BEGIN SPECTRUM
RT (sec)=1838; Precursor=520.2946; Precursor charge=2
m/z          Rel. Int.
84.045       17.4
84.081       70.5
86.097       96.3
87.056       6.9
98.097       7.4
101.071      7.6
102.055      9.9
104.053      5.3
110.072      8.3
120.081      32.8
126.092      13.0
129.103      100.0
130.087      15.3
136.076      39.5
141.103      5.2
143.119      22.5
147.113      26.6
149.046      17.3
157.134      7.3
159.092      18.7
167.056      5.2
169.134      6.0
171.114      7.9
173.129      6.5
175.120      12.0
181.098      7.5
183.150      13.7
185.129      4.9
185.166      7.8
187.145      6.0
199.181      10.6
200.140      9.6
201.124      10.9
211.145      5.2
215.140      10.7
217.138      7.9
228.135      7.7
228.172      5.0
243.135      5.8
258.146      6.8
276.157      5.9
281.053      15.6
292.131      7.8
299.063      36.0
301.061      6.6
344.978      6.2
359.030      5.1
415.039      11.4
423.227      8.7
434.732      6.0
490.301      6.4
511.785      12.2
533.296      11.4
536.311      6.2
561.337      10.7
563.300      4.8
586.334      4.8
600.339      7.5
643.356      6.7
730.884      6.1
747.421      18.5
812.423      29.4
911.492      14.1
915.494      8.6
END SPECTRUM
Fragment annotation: 147.113 y(1) +K, 276.157 y(2) +E, 423.227 y(3) +F, 536.311 y(4) +I, 812.423 y(6) +FE, 911.492 y(7) +V, 228.172 b(2) +KV, 129.103 y(1)-H2O, 130.087 y(1)-NH3, 258.146 y(2)-H2O, 211.145 b(2)-NH3, 600.339 b(5)-NH3, 511.785 precursor-NH3++, 84.045 Imm-E-H2O, 84.081 Imm-K-NH3, 86.097 Imm-L/I, 102.055 Imm-E, 120.081 Imm-F
Interpretation: KVFEIFEK
Confidence in the match: tentative
Competing matches: KVFELFEK - tentative
The sequence fits with Ile and with Leu.

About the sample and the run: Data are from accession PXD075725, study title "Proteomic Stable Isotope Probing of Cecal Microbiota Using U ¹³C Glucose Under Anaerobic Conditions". Conditions of this sample: organism: mouse cecal microbiota; treatment: 100% U-13C glucose labelling; medium: deoxygenated M9 medium with 0.3 g/L sodium thioglycolate; setting: anaerobic incubation. Peptides were generated by digestion with trypsin. These are HCD spectra acquired on Orbitrap Fusion Lumos.